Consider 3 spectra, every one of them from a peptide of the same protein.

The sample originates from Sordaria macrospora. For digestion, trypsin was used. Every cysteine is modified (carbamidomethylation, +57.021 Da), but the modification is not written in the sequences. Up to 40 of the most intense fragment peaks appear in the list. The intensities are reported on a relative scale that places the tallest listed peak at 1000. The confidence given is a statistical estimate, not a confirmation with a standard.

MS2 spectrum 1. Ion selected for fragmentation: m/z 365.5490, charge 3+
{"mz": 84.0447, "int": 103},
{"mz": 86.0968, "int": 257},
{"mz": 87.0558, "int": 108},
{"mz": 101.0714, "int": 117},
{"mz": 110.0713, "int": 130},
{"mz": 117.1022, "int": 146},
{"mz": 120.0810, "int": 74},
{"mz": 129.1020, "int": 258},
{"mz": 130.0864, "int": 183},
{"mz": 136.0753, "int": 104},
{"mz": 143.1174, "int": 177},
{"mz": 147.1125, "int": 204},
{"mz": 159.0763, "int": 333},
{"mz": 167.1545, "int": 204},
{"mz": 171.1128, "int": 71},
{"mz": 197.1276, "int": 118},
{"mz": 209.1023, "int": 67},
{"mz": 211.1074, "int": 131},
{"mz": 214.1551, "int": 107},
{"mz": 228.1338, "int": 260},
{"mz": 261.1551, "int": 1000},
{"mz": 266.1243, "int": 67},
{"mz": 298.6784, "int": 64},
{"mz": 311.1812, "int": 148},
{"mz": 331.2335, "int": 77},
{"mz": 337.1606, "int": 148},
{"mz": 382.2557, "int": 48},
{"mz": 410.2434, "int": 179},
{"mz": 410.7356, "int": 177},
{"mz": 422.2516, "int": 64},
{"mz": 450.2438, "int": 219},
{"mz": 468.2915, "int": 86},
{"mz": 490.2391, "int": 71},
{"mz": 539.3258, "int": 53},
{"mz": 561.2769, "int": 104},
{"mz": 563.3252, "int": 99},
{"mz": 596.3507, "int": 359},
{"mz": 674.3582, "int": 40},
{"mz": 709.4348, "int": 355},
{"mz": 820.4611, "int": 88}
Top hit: SAVQLGAHAIK 0.99
Ion assignments: 596.3507: y_6; 709.4348: y_7; 159.0763: b_2; 129.1020: y_1-H2O; 86.0968: immonium L/I; 147.1125: y_1; 130.0864: y_1-NH3; 410.7356: y_8-NH3++; 337.1606: int GAHA; 110.0713: immonium H; 101.0714: immonium Q; 84.0447: immonium Q-NH3; 820.4611: y_8-NH3; 468.2915: y_4; 331.2335: y_3; 266.1243: int GAH; 298.6784: y_6++; 539.3258: y_5

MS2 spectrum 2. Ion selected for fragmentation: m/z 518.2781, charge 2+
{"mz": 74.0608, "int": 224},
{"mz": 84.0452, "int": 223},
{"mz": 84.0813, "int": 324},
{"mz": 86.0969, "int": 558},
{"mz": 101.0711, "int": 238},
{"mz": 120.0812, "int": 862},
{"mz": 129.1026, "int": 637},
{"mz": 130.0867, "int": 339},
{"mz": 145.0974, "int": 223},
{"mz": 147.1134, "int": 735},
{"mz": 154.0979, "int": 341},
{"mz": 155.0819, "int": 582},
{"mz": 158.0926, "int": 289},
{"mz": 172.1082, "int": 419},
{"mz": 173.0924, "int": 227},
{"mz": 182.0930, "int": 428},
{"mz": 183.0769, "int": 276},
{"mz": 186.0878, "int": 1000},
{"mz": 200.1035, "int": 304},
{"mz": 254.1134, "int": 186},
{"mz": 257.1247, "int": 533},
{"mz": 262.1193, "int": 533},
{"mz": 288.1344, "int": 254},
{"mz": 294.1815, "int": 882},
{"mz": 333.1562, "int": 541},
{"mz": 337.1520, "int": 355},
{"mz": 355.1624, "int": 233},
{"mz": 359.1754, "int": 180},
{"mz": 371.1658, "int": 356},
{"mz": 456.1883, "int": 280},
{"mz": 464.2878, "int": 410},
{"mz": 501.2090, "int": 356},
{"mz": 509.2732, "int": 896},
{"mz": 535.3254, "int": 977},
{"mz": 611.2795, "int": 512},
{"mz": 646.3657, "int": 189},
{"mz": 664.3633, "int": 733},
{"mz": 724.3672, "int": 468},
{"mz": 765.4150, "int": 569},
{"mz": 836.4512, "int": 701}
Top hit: QAATEAGLFK 0.99
Ion assignments: 535.3254: y_5; 509.2732: parent-H2O++; 294.1815: y_2; 120.0812: immonium F; 147.1134: y_1; 664.3633: y_6; 836.4512: y_8; 129.1026: y_1-H2O; 155.0819: int AT-H2O; 765.4150: y_7; 86.0969: immonium L/I; 611.2795: b_7-H2O; 724.3672: b_8-H2O; 182.0930: b_2-H2O; 172.1082: a_2; 464.2878: y_4; 130.0867: y_1-NH3; 84.0813: immonium K-NH3; 200.1035: b_2; 183.0769: b_2-NH3; 101.0711: a_1; 355.1624: b_4-NH3; 173.0924: int AT; 74.0608: immonium T; 84.0452: immonium E-H2O; 145.0974: int AT-CO; 254.1134: b_3-NH3

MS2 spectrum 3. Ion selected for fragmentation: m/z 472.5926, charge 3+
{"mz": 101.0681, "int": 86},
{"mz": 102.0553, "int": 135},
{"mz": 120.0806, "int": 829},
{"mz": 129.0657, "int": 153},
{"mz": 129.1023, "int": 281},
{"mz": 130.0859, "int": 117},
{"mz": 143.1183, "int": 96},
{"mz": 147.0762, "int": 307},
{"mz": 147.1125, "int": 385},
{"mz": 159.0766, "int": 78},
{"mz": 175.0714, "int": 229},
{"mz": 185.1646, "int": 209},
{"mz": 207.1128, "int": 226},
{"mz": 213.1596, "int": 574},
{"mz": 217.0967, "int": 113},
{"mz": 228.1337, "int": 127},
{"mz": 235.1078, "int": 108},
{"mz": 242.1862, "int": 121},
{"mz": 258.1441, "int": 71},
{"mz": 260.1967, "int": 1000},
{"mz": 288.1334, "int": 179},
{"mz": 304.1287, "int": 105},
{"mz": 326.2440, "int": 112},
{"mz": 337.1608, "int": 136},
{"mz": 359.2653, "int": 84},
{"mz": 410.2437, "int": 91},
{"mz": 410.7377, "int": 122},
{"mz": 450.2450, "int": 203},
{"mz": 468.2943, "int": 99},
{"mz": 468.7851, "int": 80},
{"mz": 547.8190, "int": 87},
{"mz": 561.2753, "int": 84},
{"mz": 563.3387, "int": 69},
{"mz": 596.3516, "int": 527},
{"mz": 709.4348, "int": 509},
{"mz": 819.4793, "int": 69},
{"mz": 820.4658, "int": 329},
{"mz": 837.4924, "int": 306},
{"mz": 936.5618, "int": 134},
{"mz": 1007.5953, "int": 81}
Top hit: SSFSAVQLGAHAIK 0.99
Ion assignments: 260.1967: y_2; 120.0806: immonium F; 596.3516: y_6; 709.4348: y_7; 147.1125: y_1; 820.4658: y_8-NH3; 147.0762: a_2; 837.4924: y_8; 129.1023: y_1-H2O; 175.0714: b_2; 207.1128: int SF-CO; 129.0657: int GA; 337.1608: int GAHA; 936.5618: y_9; 228.1337: int VQ; 410.7377: y_8-NH3++; 242.1862: y_2-H2O; 130.0859: y_1-NH3; 217.0967: int SF-H2O; 235.1078: int SF; 304.1287: b_3-H2O; 468.2943: y_4; 547.8190: y_11++; 1007.5953: y_10; 468.7851: y_9++; 159.0766: int SA; 258.1441: int SAV

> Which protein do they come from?
acetyl-CoA C-acetyltransferase (SMACR_05789, A0A8S8ZIR3).

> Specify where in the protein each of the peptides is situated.
SSFSAVQLGAHAIK (26-39), SAVQLGAHAIK (29-39), QAATEAGLFK (192-201).

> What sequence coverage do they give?
The protein has 399 residues and they cover 24 of them (6%).